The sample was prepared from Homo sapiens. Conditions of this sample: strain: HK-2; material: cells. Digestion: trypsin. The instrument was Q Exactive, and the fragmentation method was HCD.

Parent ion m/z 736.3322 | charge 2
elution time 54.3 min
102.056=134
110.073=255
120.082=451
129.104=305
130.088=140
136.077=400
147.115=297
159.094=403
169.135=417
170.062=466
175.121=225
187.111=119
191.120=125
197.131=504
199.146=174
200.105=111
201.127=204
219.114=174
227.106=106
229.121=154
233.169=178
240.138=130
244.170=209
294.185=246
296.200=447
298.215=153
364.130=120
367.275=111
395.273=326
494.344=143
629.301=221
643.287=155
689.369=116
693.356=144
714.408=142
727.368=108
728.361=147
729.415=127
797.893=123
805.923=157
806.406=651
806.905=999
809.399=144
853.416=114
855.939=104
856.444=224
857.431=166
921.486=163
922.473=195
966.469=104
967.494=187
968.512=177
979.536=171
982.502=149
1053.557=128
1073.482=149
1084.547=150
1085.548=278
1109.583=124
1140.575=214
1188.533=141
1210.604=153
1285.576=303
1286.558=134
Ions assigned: 147.12 [y1 +K]; 294.19 [y2 +F]; 629.30 [y5 +YGD]; 1073.48 [y9]; 1285.58 [y11 +PD]; 643.29 [y11^2]; 129.10 [y1-18]; 130.09 [y1-17]; 102.06 [imm E]; 120.08 [imm F]; 136.08 [imm Y]; 159.09 [imm W]
First choice: WPDDTEVYGDFK
How sure: very likely, 90%
Not ruled out: -
Modified residues: none; Chemical formula: C68H90N14O23; Calculated mass: 1470.6303 Da; Precursor mass error: +13.3 ppm; Backbone bonds with an ion: 5 of 11; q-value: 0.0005; Organism: Homo sapiens; Precursor neutral mass: 1470.650 Da; Order taken from the database: P2-D3, D4-V7, Y8-D10